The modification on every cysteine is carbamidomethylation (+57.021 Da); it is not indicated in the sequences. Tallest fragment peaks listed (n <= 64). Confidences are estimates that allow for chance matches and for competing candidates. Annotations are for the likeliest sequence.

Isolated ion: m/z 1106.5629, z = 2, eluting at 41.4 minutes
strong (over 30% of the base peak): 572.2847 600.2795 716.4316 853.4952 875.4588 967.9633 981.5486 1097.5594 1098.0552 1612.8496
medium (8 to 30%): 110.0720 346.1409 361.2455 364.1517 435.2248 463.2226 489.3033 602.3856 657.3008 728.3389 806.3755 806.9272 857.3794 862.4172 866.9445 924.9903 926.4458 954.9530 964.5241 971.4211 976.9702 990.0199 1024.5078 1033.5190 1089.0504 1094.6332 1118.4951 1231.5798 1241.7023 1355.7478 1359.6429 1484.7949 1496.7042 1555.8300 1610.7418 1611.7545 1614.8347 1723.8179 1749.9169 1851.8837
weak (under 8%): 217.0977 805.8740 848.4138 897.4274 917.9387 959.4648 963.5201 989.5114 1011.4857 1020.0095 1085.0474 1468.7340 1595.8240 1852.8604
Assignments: 1098.0552 prec-NH3++ | 875.4588 y15++ | 600.2795 b5 | 1612.8496 y14 | 1097.5594 prec-H2O++ | 853.4952 y7 | 967.9633 b17-H2O++ | 572.2847 a5 | 716.4316 y6 | 981.5486 y8 | 361.2455 y3 | 1231.5798 b11 | 728.3389 b7 | 976.9702 b17++ | 1118.4951 b10 | 924.9903 y16++ | 1033.5190 b18++ | 1359.6429 b12 | 926.4458 b16++ | 364.1517 b3 | 1024.5078 b18-H2O++ | 1355.7478 y11 | 657.3008 b6 | 857.3794 b8 | 346.1409 b3-H2O | 110.0720 Imm-H | 1484.7949 y12 | 1749.9169 y15 | 1094.6332 y9 | 1555.8300 y13 | 489.3033 y4 | 602.3856 y5 | 862.4172 b15++ | 1241.7023 y10 | 971.4211 b9 | 866.9445 y15-NH3++ | 964.5241 y8-NH3 | 1723.8179 b15 | 1496.7042 b13 | 806.9272 y14++ | 1851.8837 b16 | 990.0199 y17++ iso1 | 806.3755 b14++ iso1 | 1611.7545 b14 iso1 | 435.2248 a4 | 463.2226 b4 | 1610.7418 b14 | 1595.8240 y14-NH3 | 989.5114 y17++ | 805.8740 b14++ | 217.0977 b2-H2O | 917.9387 b16-NH3++
Match: FSEVHGAENFIQHNLQTLK (firm, 99%)
Theoretical neutral mass: 2211.1073 Da; Mass error: +1.8 ppm; Bond coverage: 17 of 18; Source protein: Lysophosphatidic acid receptor 6 (LPAR6, P43657); Taxon: Homo sapiens; Neutral mass: 2211.111 Da; Stretches of unproven order: F1-S2

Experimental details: This sample is of Homo sapiens origin. Protein digestion was performed with trypsin. Fragment ions were generated by HCD.